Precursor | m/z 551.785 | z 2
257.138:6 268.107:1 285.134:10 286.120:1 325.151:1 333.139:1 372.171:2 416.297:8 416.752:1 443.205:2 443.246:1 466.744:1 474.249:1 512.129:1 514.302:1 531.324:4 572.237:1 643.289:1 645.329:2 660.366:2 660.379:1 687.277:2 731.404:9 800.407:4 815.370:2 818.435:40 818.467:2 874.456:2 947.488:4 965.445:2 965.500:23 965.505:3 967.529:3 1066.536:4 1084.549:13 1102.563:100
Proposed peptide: HFSAEDKIR 0.99
Modified residues: none
Chemical formula: C48H75N15O15
Calculated monoisotopic mass: 1101.5567 Da
Share of listed intensity explained: 74%
Cleavages seen: 7 of 8
Source protein: Transposase (CCNA_00661, A0A0H3C6B3)
Protein's organism: Caulobacter vibrioides
Measured neutral mass: 1101.555 Da
Matched peaks:
257.138 6 a2
268.107 1 unassigned
285.134 10 b2
286.120 1 unassigned
325.151 1 unassigned
333.139 1 unassigned
372.171 2 b3
416.297 8 y3
416.752 1 unassigned
443.205 2 b4
443.246 1 unassigned
466.744 1 unassigned
474.249 1 y8-H2O²⁺
512.129 1 unassigned
514.302 1 y4-NH3
531.324 4 y4
572.237 1 unassigned
643.289 1 unassigned
645.329 2 unassigned
660.366 2 y5
660.379 1 unassigned
687.277 2 b6
731.404 9 y6
800.407 4 unassigned
815.370 2 b7
818.435 40 y7
818.467 2 unassigned
874.456 2 unassigned
947.488 4 y8-H2O
965.445 2 unassigned
965.500 23 unassigned
965.505 3 y8
967.529 3 unassigned
1066.536 4 unassigned
1084.549 13 unassigned
1102.563 100 parent

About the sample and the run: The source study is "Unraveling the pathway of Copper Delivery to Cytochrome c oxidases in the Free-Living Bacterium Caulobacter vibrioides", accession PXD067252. Source species: Caulobacter vibrioides NA1000. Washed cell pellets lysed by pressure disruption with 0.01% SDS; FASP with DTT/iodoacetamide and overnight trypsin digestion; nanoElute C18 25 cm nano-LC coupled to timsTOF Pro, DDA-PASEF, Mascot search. The sample: strain: NA1000; material: whole cells. Proteolysis was carried out with trypsin. The instrument was timsTOF Pro.